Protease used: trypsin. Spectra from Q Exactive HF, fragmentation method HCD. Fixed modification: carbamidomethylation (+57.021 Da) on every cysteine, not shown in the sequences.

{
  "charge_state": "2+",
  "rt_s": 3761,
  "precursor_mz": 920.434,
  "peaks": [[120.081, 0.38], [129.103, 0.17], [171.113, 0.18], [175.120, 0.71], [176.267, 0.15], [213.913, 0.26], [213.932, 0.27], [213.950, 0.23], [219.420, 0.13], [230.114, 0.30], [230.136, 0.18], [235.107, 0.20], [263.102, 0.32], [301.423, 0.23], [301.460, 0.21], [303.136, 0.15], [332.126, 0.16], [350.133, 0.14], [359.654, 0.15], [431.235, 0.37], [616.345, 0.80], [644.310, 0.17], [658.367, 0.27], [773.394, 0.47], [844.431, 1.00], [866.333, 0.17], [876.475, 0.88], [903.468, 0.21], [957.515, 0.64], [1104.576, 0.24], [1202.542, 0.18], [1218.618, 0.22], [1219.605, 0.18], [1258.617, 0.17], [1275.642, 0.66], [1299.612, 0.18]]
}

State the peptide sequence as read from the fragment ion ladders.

From precursor m/z 920.434 and charge 2+, the neutral mass comes to 1838.853 Da.

y series (read from the C-terminus; start 19.018, water plus a proton):
y1 175.120: +156.102 = R
y3 431.235: +256.115 = perhaps Q + Q
y5 658.367: +227.132 = a gap consistent with A + R, or L/I + N, or Q + V
y6 773.394: +115.027 = D
y7 844.431: +71.037 = A
y8 957.515: +113.084 = L/I
y9 1104.576: +147.061 = F
y10 1218.618: +114.042 = N
y11 1275.642: +57.024 = G
From the final y ion to the whole peptide (MH+): 564.22 = residues not identified by this step

b ions, from the N-terminus, starting at a proton (1.007):
b2 263.102: +262.095 = a gap consistent with D + F, or M + M
b3 350.133: +87.031 = S

Across the two ladders, b 350.133 to the complement of y 1275.642: 215.09 = a gap consistent with N + T, or Q + S

Partial sequence: <262.095>S<215.09>GNFLAD<227.132><256.115>R. I and L are not distinguished.

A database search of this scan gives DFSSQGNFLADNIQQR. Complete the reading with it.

The gap of 262.095 is DF, calculated 262.095.
The gap of 215.09 is SQ, calculated 215.091.
The gap of 227.132 is NI, calculated 227.127.
The gap of 256.115 is QQ, calculated 256.117.
Its calculated mass is 1838.855 Da, and the precursor gives 1838.853.

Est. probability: 99%
Ion assignments: y1+ (175.120), y3+ (431.235), y5+ (658.367), y6+ (773.394), y7+ (844.431), y8+ (957.515), y9+ (1104.576), y10+ (1218.618), y11+ (1275.642), b2+ (263.102), b3+ (350.133), y11-NH3+ (1258.617), b3-H2O+ (332.126), b8-NH3+ (866.333), a2+ (235.107), imm. F (120.081)